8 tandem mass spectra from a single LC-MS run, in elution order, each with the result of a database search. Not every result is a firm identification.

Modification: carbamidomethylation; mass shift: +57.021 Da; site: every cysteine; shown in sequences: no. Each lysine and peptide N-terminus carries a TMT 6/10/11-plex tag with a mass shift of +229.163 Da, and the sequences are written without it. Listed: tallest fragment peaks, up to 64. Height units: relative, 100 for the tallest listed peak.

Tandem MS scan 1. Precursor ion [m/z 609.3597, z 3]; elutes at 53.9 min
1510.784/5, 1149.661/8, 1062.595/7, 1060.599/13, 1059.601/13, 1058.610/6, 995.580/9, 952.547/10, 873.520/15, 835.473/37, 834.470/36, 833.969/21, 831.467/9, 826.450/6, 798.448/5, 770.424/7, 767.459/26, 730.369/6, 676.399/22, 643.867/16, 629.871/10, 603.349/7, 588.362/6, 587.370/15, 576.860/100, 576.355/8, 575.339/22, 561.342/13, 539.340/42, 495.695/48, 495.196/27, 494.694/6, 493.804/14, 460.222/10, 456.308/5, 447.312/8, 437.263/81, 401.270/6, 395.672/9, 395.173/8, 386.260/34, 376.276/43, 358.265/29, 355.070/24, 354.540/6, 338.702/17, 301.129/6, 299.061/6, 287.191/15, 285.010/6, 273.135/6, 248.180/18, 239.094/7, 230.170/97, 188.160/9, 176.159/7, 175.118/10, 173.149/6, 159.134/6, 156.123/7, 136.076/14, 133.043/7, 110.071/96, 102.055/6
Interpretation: NKGDLYHYK isolated at M+1
Confidence: 98%
PTMs: only the fixed ones
Matched intensity: 44%
Backbone bonds with an ion: 5 of 8
Order taken from the database: N1-D4
Peak labels:
1510.784/5 <?>, 1149.661/8 <b6>, 1062.595/7 <?>, 1060.599/13 <?>, 1059.601/13 <?>, 1058.610/6 <?>, 995.580/9 <?>, 952.547/10 <y5>, 873.520/15 <b4>, 835.473/37 <?>, 834.470/36 <?>, 833.969/21 <?>, 831.467/9 <?>, 826.450/6 <?>, 798.448/5 <?>, 770.424/7 <?>, 767.459/26 <?>, 730.369/6 <?>, 676.399/22 <y3>, 643.867/16 <b7²⁺>, 629.871/10 <?>, 603.349/7 <precursor-NH3³⁺>, 588.362/6 <?>, 587.370/15 <?>, 576.860/100 <?>, 576.355/8 <?>, 575.339/22 <b6²⁺>, 561.342/13 <?>, 539.340/42 <y2>, 495.695/48 <?>, 495.196/27 <?>, 494.694/6 <?>, 493.804/14 <b5²⁺>, 460.222/10 <?>, 456.308/5 <?>, 447.312/8 <?>, 437.263/81 <b4²⁺>, 401.270/6 <?>, 395.672/9 <?>, 395.173/8 <?>, 386.260/34 <?>, 376.276/43 <y1>, 358.265/29 <y1-H2O>, 355.070/24 <?>, 354.540/6 <?>, 338.702/17 <y3²⁺>, 301.129/6 <?>, 299.061/6 <?>, 287.191/15 <?>, 285.010/6 <?>, 273.135/6 <?>, 248.180/18 <?>, 239.094/7 <?>, 230.170/97 <intact tag>, 188.160/9 <?>, 176.159/7 <?>, 175.118/10 <?>, 173.149/6 <?>, 159.134/6 <?>, 156.123/7 <?>, 136.076/14 <Y immonium>, 133.043/7 <?>, 110.071/96 <H immonium>, 102.055/6 <?>

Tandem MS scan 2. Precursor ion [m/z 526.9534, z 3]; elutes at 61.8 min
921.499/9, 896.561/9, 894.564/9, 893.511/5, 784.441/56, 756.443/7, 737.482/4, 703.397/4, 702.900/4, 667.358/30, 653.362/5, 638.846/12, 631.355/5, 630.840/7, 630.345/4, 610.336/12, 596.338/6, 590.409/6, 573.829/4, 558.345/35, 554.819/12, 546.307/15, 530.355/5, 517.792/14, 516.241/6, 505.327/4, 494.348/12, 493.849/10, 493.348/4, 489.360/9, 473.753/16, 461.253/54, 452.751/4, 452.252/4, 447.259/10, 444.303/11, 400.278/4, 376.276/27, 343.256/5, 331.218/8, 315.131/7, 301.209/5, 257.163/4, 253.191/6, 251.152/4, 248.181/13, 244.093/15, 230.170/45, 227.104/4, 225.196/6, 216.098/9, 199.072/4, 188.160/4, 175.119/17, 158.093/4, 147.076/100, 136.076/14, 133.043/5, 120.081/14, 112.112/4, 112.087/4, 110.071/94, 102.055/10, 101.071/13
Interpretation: TLNPEHLGQGGVQ
Confidence: 99%
PTMs: only the fixed ones
Precursor mass error: +1.2 ppm
Matched intensity: 63%
Backbone bonds with an ion: 11 of 12
Order taken from the database: P4-E5
Peak labels:
921.499/9 <b6>, 896.561/9 <?>, 894.564/9 <?>, 893.511/5 <?>, 784.441/56 <b5>, 756.443/7 <a5>, 737.482/4 <?>, 703.397/4 <?>, 702.900/4 <?>, 667.358/30 <b11²⁺>, 653.362/5 <?>, 638.846/12 <b10²⁺>, 631.355/5 <?>, 630.840/7 <?>, 630.345/4 <?>, 610.336/12 <b9²⁺>, 596.338/6 <?>, 590.409/6 <?>, 573.829/4 <?>, 558.345/35 <b3>, 554.819/12 <?>, 546.307/15 <b8²⁺>, 530.355/5 <a3>, 517.792/14 <b7²⁺>, 516.241/6 <?>, 505.327/4 <?>, 494.348/12 <?>, 493.849/10 <?>, 493.348/4 <?>, 489.360/9 <?>, 473.753/16 <?>, 461.253/54 <b6²⁺>, 452.751/4 <b6-H2O²⁺ isotope>, 452.252/4 <b6-H2O²⁺>, 447.259/10 <?>, 444.303/11 <b2>, 400.278/4 <?>, 376.276/27 <?>, 343.256/5 <?>, 331.218/8 <b1>, 315.131/7 <?>, 301.209/5 <?>, 257.163/4 <?>, 253.191/6 <?>, 251.152/4 <HL internal>, 248.181/13 <?>, 244.093/15 <?>, 230.170/45 <intact tag>, 227.104/4 <PE internal>, 225.196/6 <?>, 216.098/9 <?>, 199.072/4 <?>, 188.160/4 <?>, 175.119/17 <?>, 158.093/4 <?>, 147.076/100 <y1>, 136.076/14 <?>, 133.043/5 <?>, 120.081/14 <?>, 112.112/4 <?>, 112.087/4 <?>, 110.071/94 <H immonium>, 102.055/10 <E immonium>, 101.071/13 <Q immonium>

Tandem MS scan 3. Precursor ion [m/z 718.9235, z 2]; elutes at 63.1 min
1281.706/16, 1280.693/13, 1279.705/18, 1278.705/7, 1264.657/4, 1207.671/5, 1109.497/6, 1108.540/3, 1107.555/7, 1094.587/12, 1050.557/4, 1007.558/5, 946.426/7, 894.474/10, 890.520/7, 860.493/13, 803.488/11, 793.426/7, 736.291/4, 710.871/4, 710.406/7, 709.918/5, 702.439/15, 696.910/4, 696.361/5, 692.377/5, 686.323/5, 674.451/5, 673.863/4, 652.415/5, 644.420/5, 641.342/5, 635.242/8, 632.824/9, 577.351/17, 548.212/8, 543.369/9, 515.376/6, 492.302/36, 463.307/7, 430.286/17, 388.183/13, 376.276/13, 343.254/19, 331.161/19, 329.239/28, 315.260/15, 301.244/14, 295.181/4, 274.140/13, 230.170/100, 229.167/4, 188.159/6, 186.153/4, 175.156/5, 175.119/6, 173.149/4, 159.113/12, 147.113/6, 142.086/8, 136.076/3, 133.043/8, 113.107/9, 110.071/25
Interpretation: LSITTDNSK
Confidence: 75%
Could also be: something unlisted (25%)
Peak labels:
1281.706/16 <?>, 1280.693/13 <?>, 1279.705/18 <?>, 1278.705/7 <?>, 1264.657/4 <?>, 1207.671/5 <?>, 1109.497/6 <?>, 1108.540/3 <?>, 1107.555/7 <?>, 1094.587/12 <y8>, 1050.557/4 <?>, 1007.558/5 <y7>, 946.426/7 <?>, 894.474/10 <y6>, 890.520/7 <?>, 860.493/13 <b6>, 803.488/11 <?>, 793.426/7 <y5>, 736.291/4 <?>, 710.871/4 <?>, 710.406/7 <precursor-NH3²⁺>, 709.918/5 <precursor-H2O²⁺>, 702.439/15 <?>, 696.910/4 <?>, 696.361/5 <?>, 692.377/5 <y4>, 686.323/5 <?>, 674.451/5 <?>, 673.863/4 <?>, 652.415/5 <?>, 644.420/5 <b4>, 641.342/5 <?>, 635.242/8 <?>, 632.824/9 <?>, 577.351/17 <y3>, 548.212/8 <?>, 543.369/9 <b3>, 515.376/6 <a3>, 492.302/36 <?>, 463.307/7 <y2>, 430.286/17 <b2>, 388.183/13 <?>, 376.276/13 <y1>, 343.254/19 <b1>, 331.161/19 <?>, 329.239/28 <?>, 315.260/15 <a1>, 301.244/14 <?>, 295.181/4 <?>, 274.140/13 <?>, 230.170/100 <intact tag>, 229.167/4 <?>, 188.159/6 <?>, 186.153/4 <?>, 175.156/5 <?>, 175.119/6 <?>, 173.149/4 <?>, 159.113/12 <?>, 147.113/6 <?>, 142.086/8 <?>, 136.076/3 <?>, 133.043/8 <?>, 113.107/9 <?>, 110.071/25 <?>

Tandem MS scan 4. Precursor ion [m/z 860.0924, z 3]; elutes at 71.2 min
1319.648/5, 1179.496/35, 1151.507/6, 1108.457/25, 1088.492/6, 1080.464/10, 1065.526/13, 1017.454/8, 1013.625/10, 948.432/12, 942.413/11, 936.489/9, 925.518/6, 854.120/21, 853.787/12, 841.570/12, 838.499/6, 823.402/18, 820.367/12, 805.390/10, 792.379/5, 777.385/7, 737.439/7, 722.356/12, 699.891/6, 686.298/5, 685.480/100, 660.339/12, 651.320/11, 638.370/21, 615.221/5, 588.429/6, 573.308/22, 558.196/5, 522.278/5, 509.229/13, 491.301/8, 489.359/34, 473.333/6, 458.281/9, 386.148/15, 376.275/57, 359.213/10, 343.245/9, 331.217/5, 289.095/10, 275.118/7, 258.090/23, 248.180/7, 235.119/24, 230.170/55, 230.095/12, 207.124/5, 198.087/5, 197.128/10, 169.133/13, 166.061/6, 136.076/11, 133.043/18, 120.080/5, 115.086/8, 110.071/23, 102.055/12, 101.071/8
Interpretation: EVDSCQCAPCQGN(deam)GVPVLK isolated at M+1
Confidence: 90%
PTMs: deamidation on N13
Matched intensity: 64%
Backbone bonds with an ion: 14 of 18
Order taken from the database: P9-Q11, G12-N13, G14-V15
Peak labels:
1319.648/5 <?>, 1179.496/35 <b8>, 1151.507/6 <a8>, 1108.457/25 <b7>, 1088.492/6 <?>, 1080.464/10 <a7>, 1065.526/13 <?>, 1017.454/8 <?>, 1013.625/10 <y8>, 948.432/12 <b6>, 942.413/11 <?>, 936.489/9 <?>, 925.518/6 <?>, 854.120/21 <?>, 853.787/12 <?>, 841.570/12 <y6>, 838.499/6 <?>, 823.402/18 <?>, 820.367/12 <b5>, 805.390/10 <?>, 792.379/5 <a5>, 777.385/7 <?>, 737.439/7 <?>, 722.356/12 <?>, 699.891/6 <y11²⁺>, 686.298/5 <?>, 685.480/100 <y4>, 660.339/12 <b4>, 651.320/11 <?>, 638.370/21 <?>, 615.221/5 <PCQGN(deam)G internal>, 588.429/6 <y3>, 573.308/22 <b3>, 558.196/5 <PCQGN(deam) internal>, 522.278/5 <?>, 509.229/13 <?>, 491.301/8 <?>, 489.359/34 <y2>, 473.333/6 <?>, 458.281/9 <b2>, 386.148/15 <PCQ internal>, 376.275/57 <y1>, 359.213/10 <b1>, 343.245/9 <y4²⁺>, 331.217/5 <a1>, 289.095/10 <CQ internal>, 275.118/7 <?>, 258.090/23 <PC internal>, 248.180/7 <?>, 235.119/24 <?>, 230.170/55 <intact tag>, 230.095/12 <PC-CO internal>, 207.124/5 <?>, 198.087/5 <?>, 197.128/10 <VP internal>, 169.133/13 <VP-CO internal>, 166.061/6 <?>, 136.076/11 <?>, 133.043/18 <C(cam) immonium>, 120.080/5 <?>, 115.086/8 <?>, 110.071/23 <?>, 102.055/12 <E immonium>, 101.071/8 <Q immonium>

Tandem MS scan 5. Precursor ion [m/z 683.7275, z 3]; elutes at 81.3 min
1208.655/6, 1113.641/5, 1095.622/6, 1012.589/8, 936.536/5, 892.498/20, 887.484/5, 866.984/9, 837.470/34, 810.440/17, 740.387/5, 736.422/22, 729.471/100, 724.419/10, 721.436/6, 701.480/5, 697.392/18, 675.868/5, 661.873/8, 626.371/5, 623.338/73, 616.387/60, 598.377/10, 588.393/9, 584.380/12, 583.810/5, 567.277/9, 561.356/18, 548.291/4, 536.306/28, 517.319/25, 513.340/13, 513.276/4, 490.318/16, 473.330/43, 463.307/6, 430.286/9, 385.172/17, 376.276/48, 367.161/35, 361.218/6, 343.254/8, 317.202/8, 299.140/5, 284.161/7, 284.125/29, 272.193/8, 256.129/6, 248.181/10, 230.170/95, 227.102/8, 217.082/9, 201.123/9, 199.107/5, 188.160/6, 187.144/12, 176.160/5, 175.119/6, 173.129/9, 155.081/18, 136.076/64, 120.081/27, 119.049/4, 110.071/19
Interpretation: SLSVIPGETVTISCK
Confidence: 99%
PTMs: only the fixed ones
Precursor mass error: +0.7 ppm
Matched intensity: 58%
Backbone bonds with an ion: 12 of 14
Order taken from the database: P6-E8
Peak labels:
1208.655/6 <?>, 1113.641/5 <b9>, 1095.622/6 <b9-H2O>, 1012.589/8 <b8>, 936.536/5 <y6>, 892.498/20 <?>, 887.484/5 <?>, 866.984/9 <y14²⁺>, 837.470/34 <y5>, 810.440/17 <y13²⁺>, 740.387/5 <?>, 736.422/22 <y4>, 729.471/100 <b5>, 724.419/10 <?>, 721.436/6 <?>, 701.480/5 <a5>, 697.392/18 <?>, 675.868/5 <?>, 661.873/8 <?>, 626.371/5 <?>, 623.338/73 <y3>, 616.387/60 <b4>, 598.377/10 <b4-H2O>, 588.393/9 <a4>, 584.380/12 <?>, 583.810/5 <?>, 567.277/9 <?>, 561.356/18 <?>, 548.291/4 <?>, 536.306/28 <y2>, 517.319/25 <b3>, 513.340/13 <?>, 513.276/4 <?>, 490.318/16 <?>, 473.330/43 <?>, 463.307/6 <?>, 430.286/9 <b2>, 385.172/17 <PGET internal>, 376.276/48 <y1>, 367.161/35 <?>, 361.218/6 <?>, 343.254/8 <?>, 317.202/8 <b1>, 299.140/5 <?>, 284.161/7 <?>, 284.125/29 <PGE internal>, 272.193/8 <?>, 256.129/6 <?>, 248.181/10 <?>, 230.170/95 <intact tag>, 227.102/8 <?>, 217.082/9 <?>, 201.123/9 <LS internal>, 199.107/5 <?>, 188.160/6 <?>, 187.144/12 <?>, 176.160/5 <?>, 175.119/6 <?>, 173.129/9 <LS-CO internal>, 155.081/18 <PG internal>, 136.076/64 <?>, 120.081/27 <?>, 119.049/4 <?>, 110.071/19 <?>

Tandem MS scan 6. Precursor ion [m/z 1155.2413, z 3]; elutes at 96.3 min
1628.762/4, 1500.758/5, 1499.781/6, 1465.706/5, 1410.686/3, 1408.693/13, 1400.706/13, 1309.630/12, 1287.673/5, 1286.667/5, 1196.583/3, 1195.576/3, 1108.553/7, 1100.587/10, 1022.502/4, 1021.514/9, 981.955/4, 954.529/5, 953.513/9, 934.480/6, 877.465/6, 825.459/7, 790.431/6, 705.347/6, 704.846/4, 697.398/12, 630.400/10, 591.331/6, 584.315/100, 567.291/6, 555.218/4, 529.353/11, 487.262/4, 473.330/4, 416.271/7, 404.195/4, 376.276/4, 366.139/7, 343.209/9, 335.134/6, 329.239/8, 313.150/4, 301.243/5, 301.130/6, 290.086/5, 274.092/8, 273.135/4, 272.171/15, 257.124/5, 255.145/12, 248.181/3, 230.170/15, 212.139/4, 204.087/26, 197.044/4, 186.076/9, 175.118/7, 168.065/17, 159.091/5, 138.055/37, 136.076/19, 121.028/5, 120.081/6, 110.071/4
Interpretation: VSITCSGTYSNVGTGNYVSWFQQIPGSAPR isolated at M+1
Confidence: 95%
PTMs: only the fixed ones
Matched intensity: 55%
Backbone bonds with an ion: 17 of 29
Order taken from the database: T8-S19, G26-S27
Peak labels:
1628.762/4 <?>, 1500.758/5 <?>, 1499.781/6 <?>, 1465.706/5 <?>, 1410.686/3 <?>, 1408.693/13 <?>, 1400.706/13 <?>, 1309.630/12 <?>, 1287.673/5 <y11 isotope>, 1286.667/5 <y11>, 1196.583/3 <?>, 1195.576/3 <?>, 1108.553/7 <?>, 1100.587/10 <y10>, 1022.502/4 <?>, 1021.514/9 <?>, 981.955/4 <?>, 954.529/5 <?>, 953.513/9 <y9>, 934.480/6 <b7>, 877.465/6 <b6>, 825.459/7 <y8>, 790.431/6 <b5>, 705.347/6 <?>, 704.846/4 <?>, 697.398/12 <y7>, 630.400/10 <b4>, 591.331/6 <?>, 584.315/100 <y6>, 567.291/6 <y6-NH3>, 555.218/4 <?>, 529.353/11 <b3>, 487.262/4 <y5>, 473.330/4 <?>, 416.271/7 <b2>, 404.195/4 <FQQ internal>, 376.276/4 <?>, 366.139/7 <?>, 343.209/9 <y3>, 335.134/6 <GNY internal>, 329.239/8 <b1>, 313.150/4 <PGSA internal>, 301.243/5 <a1>, 301.130/6 <?>, 290.086/5 <?>, 274.092/8 <?>, 273.135/4 <?>, 272.171/15 <y2>, 257.124/5 <QQ internal>, 255.145/12 <y2-NH3>, 248.181/3 <?>, 230.170/15 <intact tag>, 212.139/4 <?>, 204.087/26 <?>, 197.044/4 <?>, 186.076/9 <?>, 175.118/7 <y1>, 168.065/17 <?>, 159.091/5 <W immonium>, 138.055/37 <?>, 136.076/19 <Y immonium>, 121.028/5 <?>, 120.081/6 <F immonium>, 110.071/4 <?>

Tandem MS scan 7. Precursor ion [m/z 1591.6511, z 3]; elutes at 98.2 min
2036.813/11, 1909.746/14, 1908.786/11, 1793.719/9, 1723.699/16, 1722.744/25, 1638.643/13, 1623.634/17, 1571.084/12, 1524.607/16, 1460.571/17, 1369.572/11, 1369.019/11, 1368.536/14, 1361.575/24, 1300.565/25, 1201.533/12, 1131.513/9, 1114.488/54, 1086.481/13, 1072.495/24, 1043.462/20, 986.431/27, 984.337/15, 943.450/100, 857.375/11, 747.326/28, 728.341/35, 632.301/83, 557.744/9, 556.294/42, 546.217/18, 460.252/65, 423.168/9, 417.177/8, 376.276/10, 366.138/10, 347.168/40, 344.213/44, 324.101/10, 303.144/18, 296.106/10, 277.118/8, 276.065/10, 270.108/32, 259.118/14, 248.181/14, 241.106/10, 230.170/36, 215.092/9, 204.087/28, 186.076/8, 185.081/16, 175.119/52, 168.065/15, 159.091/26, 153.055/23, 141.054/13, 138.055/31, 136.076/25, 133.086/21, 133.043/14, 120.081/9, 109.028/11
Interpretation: NPDGDEEGAWCYVADQPGDFEYCDLNYCEEPVDGDLGDR isolated at M+2
Confidence: 65%
Could also be: NPDGDEEGAWCYVADQPGDFEYCDLN(deam)YCEEPVDGDLGDR isolated at M+1 (35%)
Peak labels under the best match:
2036.813/11 <?>, 1909.746/14 <?>, 1908.786/11 <b15>, 1793.719/9 <?>, 1723.699/16 <?>, 1722.744/25 <b13>, 1638.643/13 <?>, 1623.634/17 <b12>, 1571.084/12 <?>, 1524.607/16 <y13>, 1460.571/17 <?>, 1369.572/11 <?>, 1369.019/11 <?>, 1368.536/14 <?>, 1361.575/24 <y12>, 1300.565/25 <b10>, 1201.533/12 <y11>, 1131.513/9 <?>, 1114.488/54 <b9>, 1086.481/13 <?>, 1072.495/24 <y10>, 1043.462/20 <b8>, 986.431/27 <b7>, 984.337/15 <?>, 943.450/100 <y9>, 857.375/11 <b6>, 747.326/28 <y7>, 728.341/35 <b5>, 632.301/83 <y6>, 557.744/9 <?>, 556.294/42 <b3>, 546.217/18 <PGDFE internal>, 460.252/65 <y4>, 423.168/9 <CYV internal>, 417.177/8 <PGDF internal>, 376.276/10 <?>, 366.138/10 <?>, 347.168/40 <y3>, 344.213/44 <b1>, 324.101/10 <CY internal>, 303.144/18 <?>, 296.106/10 <CY-CO internal>, 277.118/8 <FE internal>, 276.065/10 <CD internal>, 270.108/32 <PDG internal>, 259.118/14 <?>, 248.181/14 <?>, 241.106/10 <?>, 230.170/36 <intact tag>, 215.092/9 <?>, 204.087/28 <?>, 186.076/8 <?>, 185.081/16 <?>, 175.119/52 <y1>, 168.065/15 <?>, 159.091/26 <W immonium>, 153.055/23 <?>, 141.054/13 <?>, 138.055/31 <?>, 136.076/25 <Y immonium>, 133.086/21 <?>, 133.043/14 <C(cam) immonium>, 120.081/9 <F immonium>, 109.028/11 <?>

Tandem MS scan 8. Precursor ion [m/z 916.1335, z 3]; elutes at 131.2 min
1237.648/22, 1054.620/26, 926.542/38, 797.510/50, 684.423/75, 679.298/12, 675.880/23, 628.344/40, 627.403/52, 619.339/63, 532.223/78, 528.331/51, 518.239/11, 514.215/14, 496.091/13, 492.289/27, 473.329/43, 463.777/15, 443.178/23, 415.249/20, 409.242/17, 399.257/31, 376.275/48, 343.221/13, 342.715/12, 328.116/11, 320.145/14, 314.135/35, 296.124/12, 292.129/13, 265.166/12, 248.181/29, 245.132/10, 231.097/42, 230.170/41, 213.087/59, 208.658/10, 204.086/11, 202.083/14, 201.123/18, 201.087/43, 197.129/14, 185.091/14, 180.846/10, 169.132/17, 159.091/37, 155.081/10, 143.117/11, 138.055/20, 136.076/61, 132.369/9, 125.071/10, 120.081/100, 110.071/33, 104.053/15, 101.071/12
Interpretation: NALVGIEGANSIFSGFM(ox)LFPDTEA isolated at M+1
Confidence: 90%
PTMs: oxidation on M17
Matched intensity: 46%
Backbone bonds with an ion: 10 of 23
Order taken from the database: N1-A2, G8-A9, N10-L18, P20-D21, T22-A24
Peak labels:
1237.648/22 <?>, 1054.620/26 <b9>, 926.542/38 <b7>, 797.510/50 <b6>, 684.423/75 <b5>, 679.298/12 <y6>, 675.880/23 <?>, 628.344/40 <?>, 627.403/52 <b4>, 619.339/63 <?>, 532.223/78 <y5>, 528.331/51 <b3>, 518.239/11 <?>, 514.215/14 <y5-H2O>, 496.091/13 <?>, 492.289/27 <?>, 473.329/43 <?>, 463.777/15 <?>, 443.178/23 <PDTE internal>, 415.249/20 <b2>, 409.242/17 <?>, 399.257/31 <?>, 376.275/48 <?>, 343.221/13 <?>, 342.715/12 <?>, 328.116/11 <?>, 320.145/14 <y3>, 314.135/35 <PDT internal>, 296.124/12 <PDT-H2O internal>, 292.129/13 <FSG internal>, 265.166/12 <?>, 248.181/29 <?>, 245.132/10 <?>, 231.097/42 <?>, 230.170/41 <intact tag>, 213.087/59 <?>, 208.658/10 <?>, 204.086/11 <?>, 202.083/14 <?>, 201.123/18 <?>, 201.087/43 <y2-H2O>, 197.129/14 <?>, 185.091/14 <?>, 180.846/10 <?>, 169.132/17 <?>, 159.091/37 <?>, 155.081/10 <?>, 143.117/11 <?>, 138.055/20 <?>, 136.076/61 <?>, 132.369/9 <?>, 125.071/10 <?>, 120.081/100 <F immonium>, 110.071/33 <?>, 104.053/15 <M immonium>, 101.071/12 <?>

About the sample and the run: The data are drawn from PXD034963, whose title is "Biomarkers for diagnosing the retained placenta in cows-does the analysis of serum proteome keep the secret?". The origin of the sample is Bos taurus. Sample conditions: material: serum; time: 12-24 h after calving; mixed groups: retained placenta and physiologic puerperium samples plus pooled internal standard. Proteolysis: trypsin. The instrument used was Q Exactive.